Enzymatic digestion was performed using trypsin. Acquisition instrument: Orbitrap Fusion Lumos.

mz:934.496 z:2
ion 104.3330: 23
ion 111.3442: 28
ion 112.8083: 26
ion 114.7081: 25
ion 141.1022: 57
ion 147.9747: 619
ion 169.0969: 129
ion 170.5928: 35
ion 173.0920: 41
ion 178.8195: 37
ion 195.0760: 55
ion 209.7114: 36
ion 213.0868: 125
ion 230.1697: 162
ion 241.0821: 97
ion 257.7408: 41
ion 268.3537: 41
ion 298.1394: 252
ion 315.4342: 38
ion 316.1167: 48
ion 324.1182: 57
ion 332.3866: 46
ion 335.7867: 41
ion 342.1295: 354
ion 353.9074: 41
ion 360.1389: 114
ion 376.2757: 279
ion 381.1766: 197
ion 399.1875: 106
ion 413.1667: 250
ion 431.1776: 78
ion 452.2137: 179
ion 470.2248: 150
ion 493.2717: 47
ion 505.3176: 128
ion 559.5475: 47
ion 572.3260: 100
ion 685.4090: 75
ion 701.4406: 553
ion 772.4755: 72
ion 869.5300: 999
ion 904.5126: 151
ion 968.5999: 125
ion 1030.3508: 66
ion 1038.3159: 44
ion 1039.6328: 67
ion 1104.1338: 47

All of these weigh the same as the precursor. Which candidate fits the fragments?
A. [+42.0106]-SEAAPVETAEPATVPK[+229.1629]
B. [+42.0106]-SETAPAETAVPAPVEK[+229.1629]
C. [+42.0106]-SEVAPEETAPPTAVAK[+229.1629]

B fits best. The counts of b and y ions that match are 1 for A, 9 for B and 1 for C.

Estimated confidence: firm, 99%
Annotation: int. AP-CO at 141.10 | int. AP at 169.10 | int. TA at 173.09 | cleaved tag at 230.17 | b2-H2O at 241.08 | int. PAE at 298.14 | b3-H2O at 342.13 | b3 at 360.14 | y1 at 376.28 | int. ETAP at 399.19 | b4-H2O at 413.17 | b4 at 431.18 | int. PAETA at 470.22 | y2 at 505.32 | y4 at 701.44 | y5 at 772.48 | y6 at 869.53 | y7 at 968.60 | y8 at 1039.63